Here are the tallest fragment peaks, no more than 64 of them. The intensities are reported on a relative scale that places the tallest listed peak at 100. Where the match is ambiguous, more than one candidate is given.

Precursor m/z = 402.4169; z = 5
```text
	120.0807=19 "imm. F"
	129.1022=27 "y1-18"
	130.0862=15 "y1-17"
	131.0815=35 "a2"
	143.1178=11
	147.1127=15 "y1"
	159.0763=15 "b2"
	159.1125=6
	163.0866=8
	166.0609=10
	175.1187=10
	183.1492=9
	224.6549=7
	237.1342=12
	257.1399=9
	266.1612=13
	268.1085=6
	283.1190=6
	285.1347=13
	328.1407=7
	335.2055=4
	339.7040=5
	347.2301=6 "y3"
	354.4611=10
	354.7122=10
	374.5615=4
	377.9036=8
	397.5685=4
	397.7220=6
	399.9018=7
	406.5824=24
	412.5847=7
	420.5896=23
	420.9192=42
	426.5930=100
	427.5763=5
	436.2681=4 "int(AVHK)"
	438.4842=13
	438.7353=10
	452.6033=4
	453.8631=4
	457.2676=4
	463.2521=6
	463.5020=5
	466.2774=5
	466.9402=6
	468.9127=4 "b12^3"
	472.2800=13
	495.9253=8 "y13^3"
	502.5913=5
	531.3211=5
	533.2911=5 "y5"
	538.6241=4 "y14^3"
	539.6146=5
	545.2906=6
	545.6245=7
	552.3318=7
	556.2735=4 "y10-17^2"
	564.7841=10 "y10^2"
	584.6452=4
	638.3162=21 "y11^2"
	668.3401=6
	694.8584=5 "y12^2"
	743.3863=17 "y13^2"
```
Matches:
* SAVHKPIFC(+57.02)ARHAGESLK, confident
Molecular formula: C88H142N28O24S
Observed mass: 2007.048 Da
Order not fixed by the main ion series: S1-A2, V3-H4, C9-H12, G14-E15, S16-L17

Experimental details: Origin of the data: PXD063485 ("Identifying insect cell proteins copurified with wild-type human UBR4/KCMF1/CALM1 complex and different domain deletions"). Origin (species): Trichoplusia ni. Experimental condition: strain: High Five cells; material: purified recombinant human UBR4/KCMF1/CALM1 complex with copurified insect proteins; extract: HisTrap affinity and size-exclusion purification. Digestion of the proteins employed trypsin. MS/MS on Orbitrap Exploris 480, fragmentation by HCD.